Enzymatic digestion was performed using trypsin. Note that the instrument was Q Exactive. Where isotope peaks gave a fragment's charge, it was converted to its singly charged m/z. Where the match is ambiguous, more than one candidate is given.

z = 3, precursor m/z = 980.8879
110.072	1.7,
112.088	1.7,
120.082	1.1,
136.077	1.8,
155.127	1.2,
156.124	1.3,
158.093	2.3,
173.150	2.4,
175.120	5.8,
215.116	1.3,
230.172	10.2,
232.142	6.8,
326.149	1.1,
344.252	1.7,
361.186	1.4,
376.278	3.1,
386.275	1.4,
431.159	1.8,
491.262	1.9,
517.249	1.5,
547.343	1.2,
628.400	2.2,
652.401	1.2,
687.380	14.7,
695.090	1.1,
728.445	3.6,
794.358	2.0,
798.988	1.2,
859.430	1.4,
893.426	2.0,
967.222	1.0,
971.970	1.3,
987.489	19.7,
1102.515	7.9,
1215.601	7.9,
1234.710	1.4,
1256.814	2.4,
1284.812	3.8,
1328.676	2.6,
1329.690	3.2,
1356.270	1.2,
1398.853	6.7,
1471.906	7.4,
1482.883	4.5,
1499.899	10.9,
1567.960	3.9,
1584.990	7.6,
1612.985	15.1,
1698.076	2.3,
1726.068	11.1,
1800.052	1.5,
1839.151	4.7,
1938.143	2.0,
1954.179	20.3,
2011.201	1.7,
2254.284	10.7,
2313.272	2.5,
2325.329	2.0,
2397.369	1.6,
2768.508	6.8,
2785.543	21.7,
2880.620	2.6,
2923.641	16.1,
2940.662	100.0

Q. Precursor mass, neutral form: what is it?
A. 2939.642 Da, where the mass equals 3 times (m/z − 1.00728).

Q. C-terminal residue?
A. The residue is arginine (R).

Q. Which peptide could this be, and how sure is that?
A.
- [TMT6plex]-RIEIGK[TMT6plex]ENTIIIDGAGDAAAIEGR (prob. 99%)

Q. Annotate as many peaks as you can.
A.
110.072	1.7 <unknown>,
112.088	1.7 <immonium R-NH3>,
120.082	1.1 <unknown>,
136.077	1.8 <unknown>,
155.127	1.2 <unknown>,
156.124	1.3 <unknown>,
158.093	2.3 <y1-NH3>,
173.150	2.4 <unknown>,
175.120	5.8 <y1>,
215.116	1.3 <y2-NH3>,
230.172	10.2 <tag ion>,
232.142	6.8 <y2>,
326.149	1.1 <unknown>,
344.252	1.7 <unknown>,
361.186	1.4 <y3>,
376.278	3.1 <unknown>,
386.275	1.4 <b1>,
431.159	1.8 <unknown>,
491.262	1.9 <unknown>,
517.249	1.5 <unknown>,
547.343	1.2 <unknown>,
628.400	2.2 <b3>,
652.401	1.2 <unknown>,
687.380	14.7 <y7>,
695.090	1.1 <unknown>,
728.445	3.6 <unknown>,
794.358	2.0 <unknown>,
798.988	1.2 <unknown>,
859.430	1.4 <y9>,
893.426	2.0 <unknown>,
967.222	1.0 <unknown>,
971.970	1.3 <unknown>,
987.489	19.7 <y11>,
1102.515	7.9 <y12>,
1215.601	7.9 <y13>,
1234.710	1.4 <unknown>,
1256.814	2.4 <a7>,
1284.812	3.8 <b7>,
1328.676	2.6 <y14>,
1329.690	3.2 <y14 iso1>,
1356.270	1.2 <unknown>,
1398.853	6.7 <b8>,
1471.906	7.4 <a9>,
1482.883	4.5 <b9-NH3>,
1499.899	10.9 <b9>,
1567.960	3.9 <unknown>,
1584.990	7.6 <a10>,
1612.985	15.1 <b10>,
1698.076	2.3 <a11>,
1726.068	11.1 <b11>,
1800.052	1.5 <unknown>,
1839.151	4.7 <b12>,
1938.143	2.0 <unknown>,
1954.179	20.3 <b13>,
2011.201	1.7 <b14>,
2254.284	10.7 <b17>,
2313.272	2.5 <y21>,
2325.329	2.0 <b18>,
2397.369	1.6 <unknown>,
2768.508	6.8 <unknown>,
2785.543	21.7 <unknown>,
2880.620	2.6 <unknown>,
2923.641	16.1 <unknown>,
2940.662	100.0 <precursor>

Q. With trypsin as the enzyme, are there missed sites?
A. The missed-cleavage count is 2, with no cut after R1 and K6.